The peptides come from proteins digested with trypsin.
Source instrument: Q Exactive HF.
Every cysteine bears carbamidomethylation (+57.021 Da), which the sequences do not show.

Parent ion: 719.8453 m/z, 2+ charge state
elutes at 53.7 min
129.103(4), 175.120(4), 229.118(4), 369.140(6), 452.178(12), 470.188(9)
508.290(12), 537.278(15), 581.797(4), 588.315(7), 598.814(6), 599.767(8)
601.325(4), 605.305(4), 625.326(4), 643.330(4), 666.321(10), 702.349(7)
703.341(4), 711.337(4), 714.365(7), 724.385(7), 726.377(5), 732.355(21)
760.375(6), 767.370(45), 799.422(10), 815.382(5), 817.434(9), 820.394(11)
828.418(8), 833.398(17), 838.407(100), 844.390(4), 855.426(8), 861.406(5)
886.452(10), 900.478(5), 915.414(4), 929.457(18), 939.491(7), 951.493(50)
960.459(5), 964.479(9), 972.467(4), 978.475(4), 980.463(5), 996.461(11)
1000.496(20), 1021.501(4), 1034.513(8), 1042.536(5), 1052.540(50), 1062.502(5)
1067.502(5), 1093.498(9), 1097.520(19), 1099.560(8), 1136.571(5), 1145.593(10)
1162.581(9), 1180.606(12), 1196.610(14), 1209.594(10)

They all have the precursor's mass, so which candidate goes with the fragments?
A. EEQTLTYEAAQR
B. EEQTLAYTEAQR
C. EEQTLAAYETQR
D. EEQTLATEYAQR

D (EEQTLATEYAQR).

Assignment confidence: high, 99%
Annotated peaks:
| m/z | ion |
|---|---|
| 175.12 | y1 |
| 369.14 | b3-H2O |
| 470.19 | b4-H2O |
| 537.28 | y4 |
| 581.80 | y10-H2O^2 |
| 666.32 | y5 |
| 711.34 | prec-NH3^2 |
| 767.37 | y6 |
| 820.39 | y7-H2O |
| 838.41 | y7 |
| 951.49 | y8 |
| 1052.54 | y9 |
| 1162.58 | y10-H2O |
| 1180.61 | y10 |
Likely interfering peptide: VEITYTPSDGTQK, charge 2, m/z 719.86; its peaks: b2 229.12, y7 732.36, y8 833.40, y9 996.46, y10 1097.52